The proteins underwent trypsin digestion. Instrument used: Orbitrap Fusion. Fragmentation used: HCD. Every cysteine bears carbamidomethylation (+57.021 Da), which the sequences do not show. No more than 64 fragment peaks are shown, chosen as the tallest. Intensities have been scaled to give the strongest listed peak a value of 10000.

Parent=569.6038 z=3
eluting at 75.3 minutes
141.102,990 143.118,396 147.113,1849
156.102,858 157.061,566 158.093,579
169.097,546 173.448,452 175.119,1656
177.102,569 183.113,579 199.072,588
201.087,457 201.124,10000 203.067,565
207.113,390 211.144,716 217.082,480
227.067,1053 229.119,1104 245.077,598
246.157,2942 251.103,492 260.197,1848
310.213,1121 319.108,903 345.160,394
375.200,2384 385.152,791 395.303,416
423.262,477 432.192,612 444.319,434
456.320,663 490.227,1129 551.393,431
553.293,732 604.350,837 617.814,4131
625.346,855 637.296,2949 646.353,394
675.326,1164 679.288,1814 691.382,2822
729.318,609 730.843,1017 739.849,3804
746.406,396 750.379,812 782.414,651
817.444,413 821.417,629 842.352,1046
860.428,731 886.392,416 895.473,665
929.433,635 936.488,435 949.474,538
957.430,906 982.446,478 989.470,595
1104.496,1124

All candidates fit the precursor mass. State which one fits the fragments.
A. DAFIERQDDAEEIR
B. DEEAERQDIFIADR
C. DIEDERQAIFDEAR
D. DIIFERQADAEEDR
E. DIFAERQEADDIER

C
Matches among the b and y ions: 2 for A, 2 for B, 15 for C, 3 for D and 5 for E.

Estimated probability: 0.99
Fragment matches:
158.093: y1-NH3
175.119: y1
201.087: int(EA)
201.124: a2
229.119: b2
246.157: y2
375.200: y3
490.227: y4
553.293: y9++
617.814: y10++
637.296: y5
675.326: y11++
730.843: y12-H2O++
739.849: y12++
750.379: y6
821.417: y7
886.392: b7
929.433: a8
949.474: y8
957.430: b8
Likely interfering peptide: EDGFSCALLK (2+), giving y1 147.113, b2 245.077, y2 260.197, y4 444.319, y5 604.350, y6 691.382, y8 895.473